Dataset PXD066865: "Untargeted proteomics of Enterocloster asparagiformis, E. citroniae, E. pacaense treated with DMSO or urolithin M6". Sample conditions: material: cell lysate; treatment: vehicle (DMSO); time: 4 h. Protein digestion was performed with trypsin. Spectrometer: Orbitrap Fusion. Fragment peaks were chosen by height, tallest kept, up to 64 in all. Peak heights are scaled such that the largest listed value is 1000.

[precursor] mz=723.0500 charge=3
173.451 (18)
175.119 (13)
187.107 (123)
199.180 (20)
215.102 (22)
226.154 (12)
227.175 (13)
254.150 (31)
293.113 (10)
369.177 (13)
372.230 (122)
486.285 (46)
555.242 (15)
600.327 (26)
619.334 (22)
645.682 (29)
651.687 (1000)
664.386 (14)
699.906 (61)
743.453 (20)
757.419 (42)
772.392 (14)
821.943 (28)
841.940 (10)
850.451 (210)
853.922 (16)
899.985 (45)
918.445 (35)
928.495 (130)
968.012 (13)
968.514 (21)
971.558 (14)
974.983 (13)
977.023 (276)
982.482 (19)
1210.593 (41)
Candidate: DVPGVGEDALKDLDERGIIR (confident)
Modifications: none
Elemental formula: C92H155N27O33
Monoisotopic mass: 2166.1281 Da
Explained intensity: 91%
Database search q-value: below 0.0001
Matched peaks:
y1 175.119
a2 187.107
int. II-CO 199.180
b2 215.102
int. II 227.175
int. VPG 254.150
b4 369.177
y6^2+ 372.230
y8^2+ 486.285
int. PGVGED 555.242
y17^3+ 619.334
y18^3+ 651.687
y11^2+ 664.386
y12^2+ 699.906
y6 743.453
y13^2+ 757.419
y14^2+ 821.943
y15-NH3^2+ 841.940
y15^2+ 850.451
y16^2+ 899.985
y17^2+ 928.495
y18-H2O^2+ 968.012
y18-NH3^2+ 968.514
y8 971.558
y18^2+ 977.023